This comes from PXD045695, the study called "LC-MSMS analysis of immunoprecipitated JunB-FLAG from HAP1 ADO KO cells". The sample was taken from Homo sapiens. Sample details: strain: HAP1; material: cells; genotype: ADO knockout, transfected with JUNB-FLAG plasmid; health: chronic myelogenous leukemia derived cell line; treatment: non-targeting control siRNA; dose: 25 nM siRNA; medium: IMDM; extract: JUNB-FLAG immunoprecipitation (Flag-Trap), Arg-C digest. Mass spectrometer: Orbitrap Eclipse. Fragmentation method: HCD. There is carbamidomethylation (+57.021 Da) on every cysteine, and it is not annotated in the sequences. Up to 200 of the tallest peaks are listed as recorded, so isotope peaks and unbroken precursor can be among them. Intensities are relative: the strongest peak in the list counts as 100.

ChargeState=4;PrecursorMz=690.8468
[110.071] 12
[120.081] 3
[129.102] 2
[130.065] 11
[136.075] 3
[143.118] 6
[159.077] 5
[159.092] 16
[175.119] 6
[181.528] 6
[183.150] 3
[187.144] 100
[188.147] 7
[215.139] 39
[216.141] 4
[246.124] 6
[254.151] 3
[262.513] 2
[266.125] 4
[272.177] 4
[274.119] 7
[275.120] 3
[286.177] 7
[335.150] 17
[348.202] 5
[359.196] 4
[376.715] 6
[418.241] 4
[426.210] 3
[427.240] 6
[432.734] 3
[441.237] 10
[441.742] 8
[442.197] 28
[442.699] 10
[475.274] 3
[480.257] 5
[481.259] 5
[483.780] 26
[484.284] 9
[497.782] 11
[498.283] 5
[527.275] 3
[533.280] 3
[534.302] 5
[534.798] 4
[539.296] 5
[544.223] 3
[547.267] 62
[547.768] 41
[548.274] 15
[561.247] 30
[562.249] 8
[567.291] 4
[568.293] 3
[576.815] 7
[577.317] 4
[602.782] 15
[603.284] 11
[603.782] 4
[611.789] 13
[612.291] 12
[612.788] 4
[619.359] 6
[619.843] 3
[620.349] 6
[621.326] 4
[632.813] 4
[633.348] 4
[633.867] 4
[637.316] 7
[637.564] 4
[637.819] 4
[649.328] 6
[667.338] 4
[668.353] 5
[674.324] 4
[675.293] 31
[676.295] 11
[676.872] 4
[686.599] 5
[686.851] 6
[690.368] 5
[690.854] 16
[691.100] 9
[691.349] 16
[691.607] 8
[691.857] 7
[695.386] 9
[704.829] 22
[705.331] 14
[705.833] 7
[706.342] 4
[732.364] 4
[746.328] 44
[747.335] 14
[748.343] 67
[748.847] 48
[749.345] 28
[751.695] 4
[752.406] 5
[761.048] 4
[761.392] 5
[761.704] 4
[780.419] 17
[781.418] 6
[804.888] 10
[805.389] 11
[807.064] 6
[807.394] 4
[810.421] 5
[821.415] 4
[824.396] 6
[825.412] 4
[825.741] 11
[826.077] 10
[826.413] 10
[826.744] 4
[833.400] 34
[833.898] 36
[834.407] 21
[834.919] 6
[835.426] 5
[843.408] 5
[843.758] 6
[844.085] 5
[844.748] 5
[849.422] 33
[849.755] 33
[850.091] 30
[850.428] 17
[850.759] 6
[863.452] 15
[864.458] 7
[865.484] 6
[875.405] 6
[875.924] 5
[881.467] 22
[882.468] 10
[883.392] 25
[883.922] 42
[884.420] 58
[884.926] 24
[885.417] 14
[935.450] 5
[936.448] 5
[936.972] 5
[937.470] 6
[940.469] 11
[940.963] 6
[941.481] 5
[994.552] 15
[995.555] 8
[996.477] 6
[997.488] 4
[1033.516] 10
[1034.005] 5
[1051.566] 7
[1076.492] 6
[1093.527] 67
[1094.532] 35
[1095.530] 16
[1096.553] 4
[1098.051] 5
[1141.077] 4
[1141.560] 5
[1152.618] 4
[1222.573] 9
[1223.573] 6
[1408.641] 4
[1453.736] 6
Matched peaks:
ion	m/z
imm H	110.07
internal TG	159.08
imm W	159.09
y1	175.12
a2	187.14
a2 M+1	188.15
b2	215.14
b2 M+1	216.14
internal SW-CO	246.12
internal AGH	266.13
internal SW	274.12
internal SW M+1	275.12
b3	286.18
y2	335.15
b7²⁺	348.20
internal TGLS	359.20
b8²⁺	441.24
b8²⁺ M+1	441.74
y7²⁺	442.20
y7²⁺ M+1	442.70
b5	480.26
b9²⁺	497.78
b9²⁺ M+1	498.28
b10-H2O²⁺	539.30
y4-NH3	544.22
y9²⁺	547.27
y9²⁺ M+1	547.77
y9²⁺ M+2	548.27
y4	561.25
y4 M+1	562.25
b6	567.29
b6 M+1	568.29
b11²⁺	576.82
b11²⁺ M+1	577.32
y10-H2O²⁺	602.78
y10-H2O²⁺ M+1	603.28
y10-H2O²⁺ M+2	603.78
y10²⁺	611.79
y10²⁺ M+1	612.29
y10²⁺ M+2	612.79
b12²⁺	633.35
y22⁴⁺	637.32
y22⁴⁺ M+1	637.56
y22⁴⁺ M+2	637.82
b13-NH3²⁺	668.35
y5	675.29
y5 M+1	676.30
b13²⁺	676.87
prec-NH3⁴⁺	686.60
prec-NH3⁴⁺ M+1	686.85
prec⁴⁺	690.85
prec⁴⁺ M+1	691.10
prec⁴⁺ M+2	691.35
prec⁴⁺ M+3	691.61
b7	695.39
y11²⁺	704.83
y11²⁺ M+1	705.33
y11²⁺ M+2	705.83
y6	746.33
y6 M+1	747.34
y12²⁺	748.34
y12²⁺ M+1	748.85
y12²⁺ M+2	749.35
y19³⁺	761.05
b14-NH3²⁺	761.39
y13²⁺	804.89
y13²⁺ M+1	805.39
y14-H2O²⁺	824.40
y21³⁺	825.74
y21³⁺ M+1	826.08
y21³⁺ M+2	826.41
y21³⁺ M+3	826.74
y14²⁺	833.40
y14²⁺ M+1	833.90
y14²⁺ M+2	834.41
y22³⁺	849.42
y22³⁺ M+1	849.76
y22³⁺ M+2	850.09
y22³⁺ M+3	850.43
b8-H2O	863.45
b8-H2O M+1	864.46
y15-NH3²⁺	875.41
b8	881.47
b8 M+1	882.47
y7	883.39
y15²⁺	883.92
y15²⁺ M+1	884.42
y15²⁺ M+2	884.93
y16²⁺	940.47
y16²⁺ M+1	940.96
b9	994.55
b9 M+1	995.56
y8	996.48
y8 M+1	997.49
y17²⁺	1033.52
y9-NH3	1076.49
y9	1093.53
y9 M+1	1094.53
y9 M+2	1095.53
y19²⁺	1141.08
b11	1152.62
y10	1222.57
y10 M+1	1223.57
y11	1408.64
Proposed peptides:
1. TLAGHSKWITGLSWEPLHANPECR, 99%
Mods: only the fixed ones
Precursor mass error: -0.8 ppm
Explained intensity: 82%
Cleavages seen: 20 of 23
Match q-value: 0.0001
Protein match: Notchless protein homolog 1 (NLE1, Q9NVX2)
Protein positions: 194-217
Organism: Homo sapiens
Precursor neutral mass: 2759.358 Da